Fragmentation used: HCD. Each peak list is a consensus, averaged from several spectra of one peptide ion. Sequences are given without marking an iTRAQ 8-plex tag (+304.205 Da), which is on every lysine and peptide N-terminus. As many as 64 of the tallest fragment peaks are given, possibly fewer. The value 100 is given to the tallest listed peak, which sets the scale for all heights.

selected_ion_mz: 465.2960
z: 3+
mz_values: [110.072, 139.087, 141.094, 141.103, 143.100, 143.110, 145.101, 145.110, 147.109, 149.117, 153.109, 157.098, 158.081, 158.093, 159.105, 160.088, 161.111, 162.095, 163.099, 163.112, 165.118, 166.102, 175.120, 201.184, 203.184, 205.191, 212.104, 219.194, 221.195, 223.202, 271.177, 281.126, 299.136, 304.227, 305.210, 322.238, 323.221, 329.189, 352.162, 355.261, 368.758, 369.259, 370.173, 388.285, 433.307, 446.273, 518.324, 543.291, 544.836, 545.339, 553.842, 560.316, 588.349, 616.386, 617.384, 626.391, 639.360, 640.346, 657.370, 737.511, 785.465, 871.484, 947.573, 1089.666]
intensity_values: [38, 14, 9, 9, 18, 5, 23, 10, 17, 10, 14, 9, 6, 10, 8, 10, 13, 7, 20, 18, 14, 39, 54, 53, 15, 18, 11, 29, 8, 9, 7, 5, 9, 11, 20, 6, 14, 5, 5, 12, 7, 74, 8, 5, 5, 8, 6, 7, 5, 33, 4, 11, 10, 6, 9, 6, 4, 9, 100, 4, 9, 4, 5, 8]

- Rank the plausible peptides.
  KPNSALR
Certainty: 99%

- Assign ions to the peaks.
  158.093: y1-NH3
175.120: y1
271.177: y2-NH3
281.126: internal PNS-H2O
299.136: internal PNS
305.210: cleaved tag
329.189: y6++
369.259: b1++
370.173: internal PNSA
446.273: y4
518.324: b4++
543.291: y5-NH3
544.836: b5-H2O++
553.842: b5++
560.316: y5
639.360: y6-H2O
640.346: y6-NH3
657.370: y6
737.511: b1
1089.666: b5-NH3